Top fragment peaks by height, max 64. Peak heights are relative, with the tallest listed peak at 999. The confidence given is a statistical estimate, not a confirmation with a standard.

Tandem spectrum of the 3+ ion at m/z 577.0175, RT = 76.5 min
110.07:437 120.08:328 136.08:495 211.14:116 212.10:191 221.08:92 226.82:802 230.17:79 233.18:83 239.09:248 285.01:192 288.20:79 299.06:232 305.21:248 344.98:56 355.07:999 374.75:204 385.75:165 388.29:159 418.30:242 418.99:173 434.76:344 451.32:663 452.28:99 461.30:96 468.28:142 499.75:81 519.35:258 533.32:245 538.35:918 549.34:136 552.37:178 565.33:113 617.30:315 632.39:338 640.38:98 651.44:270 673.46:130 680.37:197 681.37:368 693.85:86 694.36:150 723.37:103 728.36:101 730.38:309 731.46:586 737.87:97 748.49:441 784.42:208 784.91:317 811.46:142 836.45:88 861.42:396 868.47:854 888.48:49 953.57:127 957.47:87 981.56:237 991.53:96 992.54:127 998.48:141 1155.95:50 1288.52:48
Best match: [TMTpro]-LTYEGLPLSK[TMTpro], 99%
Cleavages seen: 8 of 9
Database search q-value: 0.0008
Protein: phosphoribosylaminoimidazolesuccinocarboxamide synthase (Bd3007, Q6MIY7)
Location: 239-248
Residues the ladder does not order: Y3-E4
Peak assignments: imm Y at 136.08, cleaved tag at 305.21, y4^2 at 374.75, b1 at 418.30, y1 at 451.32, b2 at 519.35, y2 at 538.35, y3 at 651.44, y4-NH3 at 731.46, y4 at 748.49, b4 at 811.46, b5 at 868.47, a6 at 953.57, b6 at 981.56
Another precursor seems to contribute: [TMTpro]-LDVVHMLGEAGGAR, 3+, precursor 576.98. Ions: b2 at 533.32, y7 at 617.30, b3 at 632.39, y8 at 730.38, y9 at 861.42, y10 at 998.48

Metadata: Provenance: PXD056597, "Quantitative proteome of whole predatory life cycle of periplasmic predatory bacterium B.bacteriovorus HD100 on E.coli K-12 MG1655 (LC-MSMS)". In terms of species, the sample is from Bdellovibrio bacteriovorus HD100. Conditions of this sample: strain: HD100 and K-12 MG1655; material: cell pellet; genotype: wild type; medium: Ca/HEPES buffer. The digesting enzyme was trypsin. The measurements were made on Orbitrap Fusion Lumos.